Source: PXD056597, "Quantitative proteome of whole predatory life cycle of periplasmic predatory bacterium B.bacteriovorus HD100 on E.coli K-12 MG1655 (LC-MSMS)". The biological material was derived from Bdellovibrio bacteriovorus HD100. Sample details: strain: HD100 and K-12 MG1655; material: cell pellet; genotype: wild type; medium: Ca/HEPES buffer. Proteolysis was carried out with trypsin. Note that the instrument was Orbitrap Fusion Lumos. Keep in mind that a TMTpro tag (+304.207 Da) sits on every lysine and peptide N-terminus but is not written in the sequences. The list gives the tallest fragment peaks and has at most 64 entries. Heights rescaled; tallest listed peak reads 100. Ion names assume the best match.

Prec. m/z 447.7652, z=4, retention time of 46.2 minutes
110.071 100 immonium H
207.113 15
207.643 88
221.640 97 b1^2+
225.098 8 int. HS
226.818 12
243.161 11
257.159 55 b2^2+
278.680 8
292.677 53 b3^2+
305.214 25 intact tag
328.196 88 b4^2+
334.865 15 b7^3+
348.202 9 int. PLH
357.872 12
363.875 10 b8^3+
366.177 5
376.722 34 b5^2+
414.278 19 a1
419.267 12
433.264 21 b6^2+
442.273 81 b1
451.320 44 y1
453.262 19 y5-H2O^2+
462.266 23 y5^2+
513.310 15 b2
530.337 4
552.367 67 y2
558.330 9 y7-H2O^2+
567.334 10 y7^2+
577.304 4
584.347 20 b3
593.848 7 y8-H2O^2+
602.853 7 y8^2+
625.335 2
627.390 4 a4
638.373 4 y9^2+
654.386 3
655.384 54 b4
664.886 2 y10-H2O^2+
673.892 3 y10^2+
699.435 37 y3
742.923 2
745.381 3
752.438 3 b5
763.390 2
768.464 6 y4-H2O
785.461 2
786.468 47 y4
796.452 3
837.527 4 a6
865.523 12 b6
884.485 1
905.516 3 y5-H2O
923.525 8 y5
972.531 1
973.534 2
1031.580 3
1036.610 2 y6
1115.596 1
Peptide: HAAAPLHSFTK (0.99)
Modified residues: only the fixed ones
Chemical formula: C70[13C]14H132N18[15N]4O20
Calculated mass: 1787.0339 Da
Precursor error: -1.3 ppm
Intensity explained: 84%
Protein: Thiol:disulfide interchange protein dsbA (dsbA, Q6MLA8)
Protein positions: 250-260
Protein's organism: Bdellovibrio bacteriovorus
Measured neutral mass: 1787.032 Da